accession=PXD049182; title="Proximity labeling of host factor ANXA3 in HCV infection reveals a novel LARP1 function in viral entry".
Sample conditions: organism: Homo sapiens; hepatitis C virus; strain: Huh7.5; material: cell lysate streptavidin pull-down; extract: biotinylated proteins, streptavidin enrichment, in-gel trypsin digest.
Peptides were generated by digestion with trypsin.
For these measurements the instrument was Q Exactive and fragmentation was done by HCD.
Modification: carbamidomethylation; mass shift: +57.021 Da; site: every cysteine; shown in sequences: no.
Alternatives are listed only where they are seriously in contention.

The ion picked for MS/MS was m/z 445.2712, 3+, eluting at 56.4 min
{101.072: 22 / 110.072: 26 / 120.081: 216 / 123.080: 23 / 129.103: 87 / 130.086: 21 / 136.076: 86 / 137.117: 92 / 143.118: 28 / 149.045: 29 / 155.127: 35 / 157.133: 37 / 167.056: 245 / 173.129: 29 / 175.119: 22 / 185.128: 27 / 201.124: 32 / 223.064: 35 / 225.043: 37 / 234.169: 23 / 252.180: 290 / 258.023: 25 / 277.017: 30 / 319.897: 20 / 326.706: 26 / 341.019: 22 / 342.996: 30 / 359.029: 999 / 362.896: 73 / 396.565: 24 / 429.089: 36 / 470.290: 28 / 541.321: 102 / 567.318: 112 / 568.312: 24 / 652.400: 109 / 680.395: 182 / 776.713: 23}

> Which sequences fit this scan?
TR[Label:13C(6)15N(4)]IEGLLAAFPK[Label:13C(6)15N(2)]
Confidence: near certain, 99%

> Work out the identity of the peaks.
{"155.13": "y1", "252.18": "y2", "470.29": "y4", "541.32": "y5", "567.32": "b5", "680.40": "b6", "137.12": "y1-H2O", "234.17": "y2-H2O", "652.40": "a6", "120.08": "imm F"}

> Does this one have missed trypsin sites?
No missed cleavages.